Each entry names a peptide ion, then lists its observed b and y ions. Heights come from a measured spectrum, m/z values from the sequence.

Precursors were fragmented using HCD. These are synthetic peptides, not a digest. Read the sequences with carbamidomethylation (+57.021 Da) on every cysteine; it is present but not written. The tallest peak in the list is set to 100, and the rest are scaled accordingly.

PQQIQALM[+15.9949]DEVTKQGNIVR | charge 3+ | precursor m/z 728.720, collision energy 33
175.12 [46] "y1"
226.12 [100] "b2"
274.19 [5] "y2"
354.18 [77] "b3"
407.75 [11] "y7²⁺"
458.27 [8] "y8²⁺"
467.26 [25] "b4"
558.34 [40] "y5"
572.33 [14] "y10²⁺"
595.32 [14] "b5"
629.84 [5] "y11²⁺"
666.36 [18] "b6"
686.39 [63] "y6"
703.36 [23] "y12²⁺"
759.90 [14] "y13²⁺"
779.44 [5] "b7"
795.42 [35] "y14²⁺"
814.49 [32] "y7"
842.42 [5] "b15²⁺"
859.45 [31] "y15²⁺"
915.54 [66] "y8"
915.99 [37] "y16²⁺"
926.48 [5] "b8"
980.02 [26] "y17²⁺"
1014.61 [18] "y9"
1143.65 [14] "y10"
1258.68 [23] "y11"

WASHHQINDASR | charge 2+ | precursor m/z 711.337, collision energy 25
333.19 [33] "y3"
539.26 [67] "y9²⁺"
582.78 [100] "y10²⁺"
803.40 [67] "y7"
940.46 [67] "y8"
1089.49 [33] "b9"

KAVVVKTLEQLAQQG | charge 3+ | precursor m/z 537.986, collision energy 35
200.14 [17] "b2"
204.10 [55] "y2"
299.21 [42] "b3"
332.16 [5] "y3"
398.28 [65] "b4"
420.29 [5] "b8²⁺"
484.81 [20] "b9²⁺"
497.34 [100] "b5"
548.84 [71] "b10²⁺"
605.38 [55] "b11²⁺"
625.44 [8] "b6"
640.90 [35] "b12²⁺"
704.93 [14] "b13²⁺"
726.49 [5] "b7"
839.57 [5] "b8"
968.61 [9] "b9"
1096.67 [6] "b10"
1209.76 [3] "b11"
1280.79 [5] "b12"

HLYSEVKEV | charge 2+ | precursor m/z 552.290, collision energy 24
118.09 [2] "y1"
247.13 [14] "y2"
251.15 [63] "b2"
375.22 [17] "y3"
414.21 [8] "b3"
429.23 [6] "b7²⁺"
474.29 [14] "y4"
483.76 [2] "y8²⁺"
493.75 [100] "b8²⁺"
603.33 [3] "y5"
630.29 [22] "b5"
690.37 [10] "y6"
729.36 [56] "b6"
853.43 [57] "y7"
857.45 [46] "b7"
966.51 [14] "y8"

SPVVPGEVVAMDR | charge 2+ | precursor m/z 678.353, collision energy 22
185.09 [2] "b2"
284.16 [30] "b3"
383.23 [49] "b4"
487.24 [12] "y9²⁺"
492.22 [1] "y4"
536.78 [6] "y10²⁺"
634.84 [2] "y12²⁺"
690.36 [1] "y6"
876.42 [3] "y8"
973.48 [100] "y9"
1072.55 [7] "y10"
1171.61 [2] "y11"

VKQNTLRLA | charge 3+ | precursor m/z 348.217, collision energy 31
203.14 [20] "y2"
228.17 [10] "b2"
356.23 [11] "b3"
359.24 [100] "y3"
472.32 [99] "y4"
573.37 [36] "y5"
687.41 [52] "y6"
815.47 [59] "y7"

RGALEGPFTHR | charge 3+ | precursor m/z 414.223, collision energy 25
156.59 [1] "y2²⁺"
175.12 [14] "y1"
207.12 [4] "y3²⁺"
264.15 [10] "b5²⁺"
285.17 [14] "b3"
292.66 [7] "b6²⁺"
312.18 [17] "y2"
329.18 [61] "y5²⁺"
341.19 [4] "b7²⁺"
357.69 [58] "y6²⁺"
398.25 [55] "b4"
413.23 [54] "y3"
422.21 [3] "y7²⁺"
465.25 [3] "b9²⁺"
527.29 [49] "b5"
542.78 [3] "y10²⁺"
560.29 [55] "y4"
584.32 [100] "b6"
657.35 [25] "y5"
714.37 [28] "y6"
828.44 [4] "b8"
843.41 [3] "y7"

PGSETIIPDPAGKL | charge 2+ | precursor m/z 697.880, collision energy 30
155.08 [10] "b2"
242.11 [11] "b3"
260.20 [11] "y2"
317.22 [10] "y3"
371.16 [24] "b4"
388.26 [2] "y4"
472.20 [19] "b5"
485.31 [74] "y5"
585.29 [35] "b6"
600.34 [4] "y6"
697.39 [96] "y7"
698.37 [100] "b7"
810.47 [29] "y8"
910.45 [14] "b9"
923.56 [10] "y9"
1024.60 [12] "y10"
1078.54 [3] "b11"
1240.68 [3] "y12"
1297.70 [7] "y13"

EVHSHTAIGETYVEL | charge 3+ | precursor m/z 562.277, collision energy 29
132.10 [75] "y1"
229.12 [23] "b2"
261.14 [21] "y2"
366.18 [4] "b3"
381.68 [5] "b7²⁺"
438.22 [11] "b8²⁺"
466.73 [9] "b9²⁺"
531.25 [48] "b10²⁺"
581.78 [100] "b11²⁺"
590.27 [5] "b5"
663.31 [29] "b12²⁺"
691.32 [5] "b6"
712.84 [11] "b13²⁺"
762.35 [12] "b7"
777.37 [16] "b14²⁺"
778.39 [5] "y14²⁺"
875.44 [21] "b8"
932.46 [5] "b9"
1061.50 [11] "b10"
1162.55 [20] "b11"
1325.61 [11] "b12"